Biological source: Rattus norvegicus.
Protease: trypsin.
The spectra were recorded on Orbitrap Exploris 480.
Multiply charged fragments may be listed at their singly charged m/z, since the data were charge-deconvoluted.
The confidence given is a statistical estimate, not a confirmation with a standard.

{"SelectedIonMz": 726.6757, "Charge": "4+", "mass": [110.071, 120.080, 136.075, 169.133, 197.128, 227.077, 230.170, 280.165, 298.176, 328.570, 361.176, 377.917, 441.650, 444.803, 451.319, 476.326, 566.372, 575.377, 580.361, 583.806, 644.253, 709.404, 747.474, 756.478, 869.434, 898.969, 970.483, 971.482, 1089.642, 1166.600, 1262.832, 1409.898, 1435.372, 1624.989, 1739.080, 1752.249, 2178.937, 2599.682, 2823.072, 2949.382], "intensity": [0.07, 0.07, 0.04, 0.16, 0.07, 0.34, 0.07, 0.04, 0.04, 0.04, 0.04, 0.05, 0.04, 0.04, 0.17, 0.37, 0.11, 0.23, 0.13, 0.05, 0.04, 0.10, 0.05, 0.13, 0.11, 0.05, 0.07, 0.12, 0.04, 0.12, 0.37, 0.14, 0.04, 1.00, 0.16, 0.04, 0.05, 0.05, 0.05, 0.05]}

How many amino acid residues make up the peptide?
Peptide length = 17 residues.

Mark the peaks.
immonium F = 120.080 | int. PV-CO = 169.133 | int. PV = 197.128 | int. PVT-H2O = 280.165 | int. PVT = 298.176 | y1 = 451.319 | b3++ = 476.326 | b5-H2O++ = 566.372 | b5++ = 575.377 | y2 = 580.361 | y7++ = 583.806 | y3 = 709.404 | y4 = 869.434 | y5 = 970.483 | y7 = 1166.600 | b6 = 1262.832 | b7 = 1409.898 | b9 = 1624.989

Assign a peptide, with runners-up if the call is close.
[TMTpro]-LTK[TMTpro]PTLFTNIPVTC[Carbamidomethyl]EEK[TMTpro]
Estimated probability: 99%

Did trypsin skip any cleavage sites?
None were missed.